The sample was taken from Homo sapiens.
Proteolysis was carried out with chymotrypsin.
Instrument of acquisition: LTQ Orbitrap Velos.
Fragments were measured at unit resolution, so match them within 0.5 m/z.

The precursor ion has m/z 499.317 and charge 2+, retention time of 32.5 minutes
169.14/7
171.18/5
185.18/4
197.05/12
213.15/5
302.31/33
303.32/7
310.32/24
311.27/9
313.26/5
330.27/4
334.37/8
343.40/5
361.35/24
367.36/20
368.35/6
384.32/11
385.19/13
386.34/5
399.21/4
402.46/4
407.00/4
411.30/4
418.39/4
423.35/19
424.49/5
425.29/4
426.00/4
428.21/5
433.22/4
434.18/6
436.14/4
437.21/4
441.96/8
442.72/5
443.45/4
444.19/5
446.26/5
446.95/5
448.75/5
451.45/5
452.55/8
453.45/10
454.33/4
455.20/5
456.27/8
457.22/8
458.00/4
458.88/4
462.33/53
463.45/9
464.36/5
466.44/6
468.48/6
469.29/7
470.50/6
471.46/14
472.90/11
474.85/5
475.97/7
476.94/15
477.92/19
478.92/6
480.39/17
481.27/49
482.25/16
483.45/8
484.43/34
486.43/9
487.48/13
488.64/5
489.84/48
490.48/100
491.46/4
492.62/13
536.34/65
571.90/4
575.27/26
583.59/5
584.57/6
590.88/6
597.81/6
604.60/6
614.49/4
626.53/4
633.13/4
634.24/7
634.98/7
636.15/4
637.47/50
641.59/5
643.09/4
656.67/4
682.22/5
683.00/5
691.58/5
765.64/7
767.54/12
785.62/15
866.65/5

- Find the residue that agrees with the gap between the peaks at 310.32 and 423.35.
  Gap: 113.03 | Match: leucine or isoleucine (L/I) | Residue mass: 113.08

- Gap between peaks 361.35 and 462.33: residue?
  The observed gap, 100.98, agrees with the residue mass of threonine (T), 101.05.

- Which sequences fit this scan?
  LVPILTQTL
Posterior probability: 0.99
Runners-up: -

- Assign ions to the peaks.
  185.18 → a2
213.15 → b2
310.32 → b3
361.35 → y3
423.35 → b4
424.49 → b4 iso1
462.33 → y4
463.45 → y4 iso1
490.48 → parent-H2O²⁺
536.34 → b5
575.27 → y5
637.47 → b6
765.64 → b7
767.54 → y7-H2O
785.62 → y7

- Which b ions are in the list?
  b2, b3, b4, b5, b6 and b7.